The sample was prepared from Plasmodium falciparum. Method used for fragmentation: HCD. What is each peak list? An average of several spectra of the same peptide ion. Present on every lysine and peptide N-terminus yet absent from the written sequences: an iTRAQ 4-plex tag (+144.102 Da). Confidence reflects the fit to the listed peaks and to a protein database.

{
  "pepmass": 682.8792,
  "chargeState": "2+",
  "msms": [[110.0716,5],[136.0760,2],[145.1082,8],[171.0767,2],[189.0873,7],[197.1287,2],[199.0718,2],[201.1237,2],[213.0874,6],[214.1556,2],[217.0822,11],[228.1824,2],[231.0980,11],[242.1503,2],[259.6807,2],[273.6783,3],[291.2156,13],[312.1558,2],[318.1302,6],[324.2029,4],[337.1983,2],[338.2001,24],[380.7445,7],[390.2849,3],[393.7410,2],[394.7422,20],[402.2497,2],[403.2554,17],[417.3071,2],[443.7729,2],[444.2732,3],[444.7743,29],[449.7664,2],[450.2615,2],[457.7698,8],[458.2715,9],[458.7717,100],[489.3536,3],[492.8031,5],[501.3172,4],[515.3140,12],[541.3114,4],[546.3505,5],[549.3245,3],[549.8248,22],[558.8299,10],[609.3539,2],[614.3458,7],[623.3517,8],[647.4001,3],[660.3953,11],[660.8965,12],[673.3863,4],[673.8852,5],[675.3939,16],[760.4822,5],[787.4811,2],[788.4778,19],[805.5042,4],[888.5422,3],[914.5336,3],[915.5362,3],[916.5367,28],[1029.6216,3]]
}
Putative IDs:
- KEELQISET: 99%
Modifications: only the fixed ones | Formula: C53[13C]6H101N13[15N]2O21 | Share of listed intensity explained: 60% | Cleavages seen: 8 of 8 | Stretches of unproven order: none
Matched peaks: whole tag = 145.1082, int. SE-28 = 189.0873, int. SE-18 = 199.0718, int. IS = 201.1237, int. LQ-28 = 214.1556, int. SE = 217.0822, y2-18 = 231.0980, int. LQ = 242.1503, y3-18 = 318.1302, b4^2 = 394.7422, b1 = 417.3071, b5-18^2 = 449.7664, b5-17^2 = 450.2615, b5^2 = 458.7717, b6^2 = 515.3140, b2 = 546.3505, b7-18^2 = 549.8248, b7^2 = 558.8299, b8-18^2 = 614.3458, b8^2 = 623.3517, a3 = 647.4001, b3 = 675.3939, a4 = 760.4822, b4 = 788.4778, a5 = 888.5422, b5 = 916.5367, b6 = 1029.6216